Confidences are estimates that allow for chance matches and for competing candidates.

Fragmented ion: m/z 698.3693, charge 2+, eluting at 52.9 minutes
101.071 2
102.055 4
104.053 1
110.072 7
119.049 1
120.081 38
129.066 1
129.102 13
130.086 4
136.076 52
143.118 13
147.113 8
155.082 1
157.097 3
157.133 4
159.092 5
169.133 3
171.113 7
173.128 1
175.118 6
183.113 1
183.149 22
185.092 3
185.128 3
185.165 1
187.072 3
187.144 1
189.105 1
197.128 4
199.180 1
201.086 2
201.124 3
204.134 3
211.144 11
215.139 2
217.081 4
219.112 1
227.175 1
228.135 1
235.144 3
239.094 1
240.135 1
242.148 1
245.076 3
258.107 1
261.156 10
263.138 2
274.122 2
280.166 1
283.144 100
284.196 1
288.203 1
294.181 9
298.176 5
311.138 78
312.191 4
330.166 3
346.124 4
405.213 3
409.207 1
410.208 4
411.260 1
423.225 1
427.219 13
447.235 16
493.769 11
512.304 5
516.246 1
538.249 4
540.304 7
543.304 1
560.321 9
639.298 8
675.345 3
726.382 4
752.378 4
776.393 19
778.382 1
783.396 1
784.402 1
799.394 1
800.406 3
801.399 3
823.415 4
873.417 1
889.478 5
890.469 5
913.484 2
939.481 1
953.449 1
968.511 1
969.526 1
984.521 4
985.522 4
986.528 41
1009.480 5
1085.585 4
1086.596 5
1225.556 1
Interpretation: YFVPITDLWGGK [99%]
Bonds covered: 10 of 11; Precursor neutral mass: 1394.724 Da; Order taken from the database: Y1-F2
Peaks accounted for: {"120.081": "imm(F)", "129.102": "y1-H2O", "130.086": "y1-NH3", "136.076": "imm(Y)", "147.113": "y1", "159.092": "imm(W)", "169.133": "int(VP-CO)", "183.149": "int(PI-CO)", "187.144": "int(IT-CO)", "197.128": "int(VP)", "204.134": "y2", "211.144": "int(PI)", "215.139": "int(IT)", "217.081": "int(TD)", "261.156": "y3", "283.144": "a2", "294.181": "int(PIT-H2O)", "311.138": "b2", "312.191": "int(PIT)", "330.166": "int(ITD)", "410.208": "b3", "411.260": "int(VPIT)", "427.219": "int(PITD)", "447.235": "y4", "493.769": "y9++", "516.246": "int(TDLW)", "540.304": "int(PITDL)", "543.304": "y10++", "560.321": "y5", "675.345": "y6", "726.382": "int(PITDLW)", "776.393": "y7", "889.478": "y8", "968.511": "y9-H2O", "986.528": "y9"}

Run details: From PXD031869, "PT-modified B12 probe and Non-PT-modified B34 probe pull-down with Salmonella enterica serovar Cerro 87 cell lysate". Sampled organism(s): Salmonella enterica subsp. enterica serovar Cerro. The sample: strain: Cerro 87; material: cell lysate pull-down; medium: LB; treatment: PT-modified DNA probe B12 pull-down. The digestion used trypsin. Instrument: Q Exactive.